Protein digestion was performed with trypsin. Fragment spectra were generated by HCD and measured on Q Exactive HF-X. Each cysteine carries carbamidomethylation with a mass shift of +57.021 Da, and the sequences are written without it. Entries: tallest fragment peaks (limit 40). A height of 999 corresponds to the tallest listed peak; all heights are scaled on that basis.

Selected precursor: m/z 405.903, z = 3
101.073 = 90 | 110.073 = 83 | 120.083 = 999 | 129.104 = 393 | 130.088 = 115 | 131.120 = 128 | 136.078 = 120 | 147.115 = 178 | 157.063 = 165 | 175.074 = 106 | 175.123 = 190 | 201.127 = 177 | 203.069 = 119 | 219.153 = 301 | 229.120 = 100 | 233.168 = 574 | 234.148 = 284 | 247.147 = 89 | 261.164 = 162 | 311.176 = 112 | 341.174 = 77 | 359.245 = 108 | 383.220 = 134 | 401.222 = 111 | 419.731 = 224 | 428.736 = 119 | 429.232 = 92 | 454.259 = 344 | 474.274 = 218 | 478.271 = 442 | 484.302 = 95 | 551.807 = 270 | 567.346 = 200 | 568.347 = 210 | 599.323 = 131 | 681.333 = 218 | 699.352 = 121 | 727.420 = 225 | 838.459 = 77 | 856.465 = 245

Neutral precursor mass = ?
The neutral mass is 1214.687 Da, from (m/z − 1.00728) × 3.

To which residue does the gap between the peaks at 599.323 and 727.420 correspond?
Gap of 128.097 observed, consistent with residue mass 128.095 for lysine (K).

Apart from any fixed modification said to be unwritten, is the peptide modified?
Modifications to report: none.

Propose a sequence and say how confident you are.
LFVEKDHISK (0.99)

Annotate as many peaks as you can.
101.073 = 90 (none) | 110.073 = 83 (imm. H) | 120.083 = 999 (imm. F) | 129.104 = 393 (y1-H2O) | 130.088 = 115 (y1-NH3) | 131.120 = 128 (none) | 136.078 = 120 (none) | 147.115 = 178 (y1) | 157.063 = 165 (none) | 175.074 = 106 (none) | 175.123 = 190 (none) | 201.127 = 177 (int(IS)) | 203.069 = 119 (none) | 219.153 = 301 (int(FV-CO)) | 229.120 = 100 (int(VE)) | 233.168 = 574 (a2) | 234.148 = 284 (y2) | 247.147 = 89 (int(FV)) | 261.164 = 162 (b2) | 311.176 = 112 (none) | 341.174 = 77 (none) | 359.245 = 108 (none) | 383.220 = 134 (none) | 401.222 = 111 (none) | 419.731 = 224 (y7-H2O++) | 428.736 = 119 (y7++) | 429.232 = 92 (none) | 454.259 = 344 (none) | 474.274 = 218 (none) | 478.271 = 442 (y8++) | 484.302 = 95 (none) | 551.807 = 270 (y9++) | 567.346 = 200 (none) | 568.347 = 210 (none) | 599.323 = 131 (y5) | 681.333 = 218 (none) | 699.352 = 121 (none) | 727.420 = 225 (y6) | 838.459 = 77 (y7-H2O) | 856.465 = 245 (y7)

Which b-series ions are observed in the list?
b2.